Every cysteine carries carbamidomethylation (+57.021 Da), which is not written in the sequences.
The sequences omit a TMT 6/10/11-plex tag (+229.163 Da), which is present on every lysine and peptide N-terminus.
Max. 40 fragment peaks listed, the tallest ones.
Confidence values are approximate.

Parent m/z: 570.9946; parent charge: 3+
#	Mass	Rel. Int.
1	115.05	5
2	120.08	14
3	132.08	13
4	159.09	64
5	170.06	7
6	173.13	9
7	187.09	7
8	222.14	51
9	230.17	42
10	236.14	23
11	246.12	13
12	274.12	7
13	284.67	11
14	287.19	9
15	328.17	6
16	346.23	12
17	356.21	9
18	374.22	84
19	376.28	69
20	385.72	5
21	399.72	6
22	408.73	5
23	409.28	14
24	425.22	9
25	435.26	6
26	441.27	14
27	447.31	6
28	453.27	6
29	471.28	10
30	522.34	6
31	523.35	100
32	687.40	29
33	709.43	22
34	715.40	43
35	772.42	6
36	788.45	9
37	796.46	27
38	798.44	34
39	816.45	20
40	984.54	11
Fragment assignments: y1 (376.28), y2 (523.35), y3 (709.43), y4 (796.46), b1 (287.19), b2 (374.22), b3 (471.28), b5 (715.40), b6 (816.45), b2-H2O (356.21), b3-H2O (453.27), b6-H2O (798.44), b8-H2O (984.54), a2 (346.23), a5 (687.40), a6 (788.45), internal SW-CO (246.12), internal SW (274.12), imm(F) (120.08), imm(W) (159.09), intact tag (230.17)
Top hit: GSPPFTVSWFK (prob. 0.99)
PTMs: only the fixed ones; Formula: C78[13C]8H125N15[15N]2O19; Monoisotopic mass: 1709.9547 Da; Explained intensity: 75%; Backbone bonds with an ion: 9 of 10; Protein match: Titin (Ttn, A2ASS6); Species: Mus musculus

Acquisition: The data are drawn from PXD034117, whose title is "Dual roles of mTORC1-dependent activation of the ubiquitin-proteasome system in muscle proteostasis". Source organism: Mus musculus. Recorded for this sample: material: skeletal muscle. The protease used was trypsin. The peptides were measured on Q Exactive HF.